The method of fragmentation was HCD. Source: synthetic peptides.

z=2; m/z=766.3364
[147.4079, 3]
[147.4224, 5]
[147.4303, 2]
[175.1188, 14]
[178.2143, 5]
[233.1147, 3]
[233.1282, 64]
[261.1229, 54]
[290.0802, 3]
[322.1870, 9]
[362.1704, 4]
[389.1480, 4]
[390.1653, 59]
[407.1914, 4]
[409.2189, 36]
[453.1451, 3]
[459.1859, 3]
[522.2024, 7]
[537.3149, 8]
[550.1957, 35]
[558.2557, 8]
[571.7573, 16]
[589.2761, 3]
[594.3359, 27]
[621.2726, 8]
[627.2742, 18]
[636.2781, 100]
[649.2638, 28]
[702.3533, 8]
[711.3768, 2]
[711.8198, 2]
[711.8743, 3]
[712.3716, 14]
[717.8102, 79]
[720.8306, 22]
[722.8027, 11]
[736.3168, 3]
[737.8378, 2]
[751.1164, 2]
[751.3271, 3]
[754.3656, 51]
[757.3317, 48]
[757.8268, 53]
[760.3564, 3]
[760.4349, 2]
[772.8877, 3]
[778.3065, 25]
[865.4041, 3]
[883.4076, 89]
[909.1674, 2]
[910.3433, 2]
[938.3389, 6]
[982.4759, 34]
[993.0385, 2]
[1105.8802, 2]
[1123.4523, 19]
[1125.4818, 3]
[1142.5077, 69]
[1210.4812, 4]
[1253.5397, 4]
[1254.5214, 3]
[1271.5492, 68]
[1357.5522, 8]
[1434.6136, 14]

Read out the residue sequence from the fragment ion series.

Precursor neutral mass is 1530.658 Da (m/z 766.3364, charge state 2+).

y ladder as read from the C-terminus, with water plus a proton (19.018) as the base:
y1 175.1188: +156.1010 = R
y2 322.1870: +147.0682 = F
y3 409.2189: +87.0319 = S
y4 537.3149: +128.0960 = K
y5 594.3359: +57.0210 = G
y6 754.3656: +160.0297 = C(+57.02)
y7 883.4076: +129.0420 = E
y8 982.4759: +99.0683 = V
y9 1142.5077: +160.0318 = C(+57.02)
y10 1271.5492: +129.0415 = E
y11 1434.6136: +163.0644 = Y
MH+ - last y ion: 97.05 = P

Stepping through the b ions from the N-terminus, beginning from a proton (1.007):
b2 261.1229: +260.1156 = tentatively L/I + M(+15.99), or P + Y, order unknown
b3 390.1653: +129.0424 = E
b4 550.1957: +160.0304 = C(+57.02)
b5 649.2638: +99.0681 = V
b6 778.3065: +129.0427 = E
b7 938.3389: +160.0324 = C(+57.02)
b9 1123.4523: +185.1134 = tentatively G + K, order unknown
b10 1210.4812: +87.0289 = S
b11 1357.5522: +147.0710 = F
What remains between the final b ion and the whole peptide (MH+, less water)? 156.10 = R

The sequence assigned to this spectrum is PYEC(cam)VEC(cam)GKSFR, and its computed mass is 1530.660 Da.

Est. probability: 99%
Peaks accounted for: 175.1188 y1; 233.1282 a2; 261.1229 b2; 290.0802 internal EC(cam); 322.1870 y2; 362.1704 a3; 389.1480 internal EC(cam)V; 390.1653 b3; 409.2189 y3; 453.1451 internal YEC(cam); 522.2024 a4; 537.3149 y4; 550.1957 b4; 571.7573 y9^2; 594.3359 y5; 621.2726 a5; 627.2742 y10-H2O^2; 636.2781 y10^2; 649.2638 b5; 717.8102 y11^2; 754.3656 y6; 757.3317 precursor-H2O^2; 757.8268 precursor-NH3^2; 778.3065 b6; 865.4041 y7-H2O; 883.4076 y7; 910.3433 a7; 938.3389 b7; 982.4759 y8; 1123.4523 b9; 1125.4818 y9-NH3; 1142.5077 y9; 1210.4812 b10; 1253.5397 y10-H2O; 1254.5214 y10-NH3; 1271.5492 y10; 1357.5522 b11; 1434.6136 y11